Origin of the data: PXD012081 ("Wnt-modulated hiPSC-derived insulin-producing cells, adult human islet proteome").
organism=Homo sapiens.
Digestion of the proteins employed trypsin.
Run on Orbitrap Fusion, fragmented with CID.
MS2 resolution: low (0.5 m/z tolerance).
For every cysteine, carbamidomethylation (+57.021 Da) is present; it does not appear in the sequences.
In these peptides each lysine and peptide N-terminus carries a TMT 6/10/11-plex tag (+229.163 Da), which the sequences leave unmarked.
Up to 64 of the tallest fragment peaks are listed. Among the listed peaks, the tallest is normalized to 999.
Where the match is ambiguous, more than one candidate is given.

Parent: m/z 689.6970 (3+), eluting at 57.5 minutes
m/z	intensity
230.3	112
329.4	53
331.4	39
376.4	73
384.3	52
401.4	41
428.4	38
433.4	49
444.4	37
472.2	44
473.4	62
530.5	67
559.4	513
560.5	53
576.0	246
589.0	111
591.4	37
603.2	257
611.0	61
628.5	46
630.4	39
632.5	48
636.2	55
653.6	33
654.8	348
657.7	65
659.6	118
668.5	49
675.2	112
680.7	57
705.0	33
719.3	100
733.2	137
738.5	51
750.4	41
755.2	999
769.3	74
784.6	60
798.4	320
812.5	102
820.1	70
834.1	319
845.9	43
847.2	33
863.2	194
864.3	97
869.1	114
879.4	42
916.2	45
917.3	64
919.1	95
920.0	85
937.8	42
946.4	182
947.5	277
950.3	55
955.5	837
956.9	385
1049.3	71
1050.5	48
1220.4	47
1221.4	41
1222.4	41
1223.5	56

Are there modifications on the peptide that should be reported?
No.

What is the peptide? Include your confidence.
TIDAGCKPYMAPER
How sure: firm

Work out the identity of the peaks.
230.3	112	n/a
329.4	53	n/a
331.4	39	n/a
376.4	73	n/a
384.3	52	n/a
401.4	41	n/a
428.4	38	n/a
433.4	49	n/a
444.4	37	n/a
472.2	44	y4
473.4	62	n/a
530.5	67	n/a
559.4	513	b3
560.5	53	b3 iso1
576.0	246	n/a
589.0	111	n/a
591.4	37	n/a
603.2	257	y5
611.0	61	y8^2
628.5	46	n/a
630.4	39	b4
632.5	48	n/a
636.2	55	n/a
653.6	33	n/a
654.8	348	n/a
657.7	65	n/a
659.6	118	n/a
668.5	49	n/a
675.2	112	n/a
680.7	57	n/a
705.0	33	n/a
719.3	100	y10^2
733.2	137	b9^2
738.5	51	n/a
750.4	41	n/a
755.2	999	y11^2
769.3	74	n/a
784.6	60	n/a
798.4	320	b10^2
812.5	102	y12^2
820.1	70	n/a
834.1	319	b11^2
845.9	43	n/a
847.2	33	b6
863.2	194	y7
864.3	97	y7 iso1
869.1	114	y13^2
879.4	42	n/a
916.2	45	n/a
917.3	64	n/a
919.1	95	n/a
920.0	85	n/a
937.8	42	n/a
946.4	182	n/a
947.5	277	n/a
950.3	55	n/a
955.5	837	n/a
956.9	385	n/a
1049.3	71	n/a
1050.5	48	n/a
1220.4	47	n/a
1221.4	41	n/a
1222.4	41	n/a
1223.5	56	n/a

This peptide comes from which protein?
Dual specificity mitogen-activated protein kinase kinase 6 (MAP2K6, P52564), residues 211 to 224.

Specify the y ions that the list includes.
y4, y5, y7, y8, y10, y11, y12 and y13.

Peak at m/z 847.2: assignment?
At m/z 847.2: b6, corresponding to the first 6 residues (TIDAGC), charge 1+.

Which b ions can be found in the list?
b3, b4, b6, b9, b10 and b11.